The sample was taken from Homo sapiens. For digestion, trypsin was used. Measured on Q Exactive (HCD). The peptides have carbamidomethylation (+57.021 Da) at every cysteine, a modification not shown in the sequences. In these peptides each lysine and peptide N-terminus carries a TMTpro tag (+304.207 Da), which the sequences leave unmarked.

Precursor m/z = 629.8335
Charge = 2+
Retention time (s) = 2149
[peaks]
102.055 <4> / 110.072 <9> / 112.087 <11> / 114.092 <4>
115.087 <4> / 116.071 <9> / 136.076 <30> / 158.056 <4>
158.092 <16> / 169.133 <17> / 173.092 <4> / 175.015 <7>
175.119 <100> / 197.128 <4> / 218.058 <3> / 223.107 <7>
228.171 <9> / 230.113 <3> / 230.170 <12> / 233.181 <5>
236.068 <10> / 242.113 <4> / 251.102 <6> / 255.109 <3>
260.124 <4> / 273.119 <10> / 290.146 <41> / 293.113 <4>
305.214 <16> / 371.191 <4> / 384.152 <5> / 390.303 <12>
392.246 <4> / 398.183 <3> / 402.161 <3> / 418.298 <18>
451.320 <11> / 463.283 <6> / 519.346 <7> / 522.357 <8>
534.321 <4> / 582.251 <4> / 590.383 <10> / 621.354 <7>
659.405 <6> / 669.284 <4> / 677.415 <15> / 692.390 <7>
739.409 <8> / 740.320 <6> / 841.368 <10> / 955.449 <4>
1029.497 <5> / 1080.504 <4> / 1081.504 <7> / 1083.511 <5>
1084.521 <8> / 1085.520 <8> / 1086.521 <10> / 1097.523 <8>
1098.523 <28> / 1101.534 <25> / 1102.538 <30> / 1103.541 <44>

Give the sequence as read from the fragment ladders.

Precursor m/z = 629.8335, charge = 2+, neutral mass = 1257.652 Da.

y-ion ladder, read starting at the C-terminus, from H2O plus a proton (19.018):
y1 175.119: +156.101 = R
y2 290.146: +115.027 = D
y4 582.251: +292.105 = possibly E + Y
y5 669.284: +87.033 = S
y6 740.320: +71.036 = A
y7 841.368: +101.048 = T
Interval from the last y ion to the full peptide (MH+): 417.29 = L/I with the terminal +304.21

b series from the N-terminal end, starting value H+ (1.007):
b1 418.298: +417.291 = L/I with the terminal +304.21
b2 519.346: +101.048 = T
b3 590.383: +71.037 = A
b4 677.415: +87.032 = S

From these steps alone: LTAS[gap 292.105]DR. Read L as L or I.

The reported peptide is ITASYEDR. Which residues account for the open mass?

Gap 292.105 -> YE (292.106)
Its calculated mass is 1257.653 Da, and the precursor gives 1257.652.

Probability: 99%
What each peak is: 175.119 -> y1, 290.146 -> y2, 582.251 -> y4, 669.284 -> y5, 740.320 -> y6, 841.368 -> y7, 418.298 -> b1, 519.346 -> b2, 590.383 -> b3, 677.415 -> b4, 158.092 -> y1-NH3, 273.119 -> y2-NH3, 402.161 -> y3-NH3, 659.405 -> b4-H2O, 390.303 -> a1, 173.092 -> int(TA), 223.107 -> int(SY-CO), 242.113 -> int(TAS-H2O), 251.102 -> int(SY), 260.124 -> int(TAS), 293.113 -> int(YE), 102.055 -> Imm-E, 112.087 -> Imm-R-NH3, 136.076 -> Imm-Y, 305.214 -> intact tag